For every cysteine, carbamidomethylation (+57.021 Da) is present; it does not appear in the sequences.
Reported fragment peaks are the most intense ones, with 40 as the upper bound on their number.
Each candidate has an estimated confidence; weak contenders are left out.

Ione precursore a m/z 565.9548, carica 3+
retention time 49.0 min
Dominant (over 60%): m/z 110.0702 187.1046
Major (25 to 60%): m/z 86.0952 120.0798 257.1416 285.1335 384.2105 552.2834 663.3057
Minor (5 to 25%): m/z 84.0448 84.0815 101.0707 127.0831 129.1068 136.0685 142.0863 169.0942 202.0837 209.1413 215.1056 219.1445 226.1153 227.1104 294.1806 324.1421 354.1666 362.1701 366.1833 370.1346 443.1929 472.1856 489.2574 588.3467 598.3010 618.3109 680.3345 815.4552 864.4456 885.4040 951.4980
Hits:
#1 DVFVHFSAIQSNGFK | high
Mods: none
Formula: C79H114N20O22
Monoisotopic mass: 1694.8417 Da
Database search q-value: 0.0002
Measured neutral mass: 1694.843 Da
Order taken from the database: D1-V2, A8-I9, S11-G13, F14-K15
Fragment assignments:
mz,ion
294.18,y2+
552.28,y5+
680.33,y6+
864.45,y8+
951.50,y9+
618.31,y11++
215.11,b2+
362.17,b3+
598.30,b5+
663.31,y6-NH3+
885.40,b8-H2O+
187.10,a2+
202.08,SN internal
257.14,HF-CO internal
285.13,HF internal
84.04,immonium Q-NH3
84.08,immonium K-NH3
86.10,immonium L/I
101.07,immonium Q
110.07,immonium H
120.08,immonium F

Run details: Proteins were subjected to digestion with trypsin.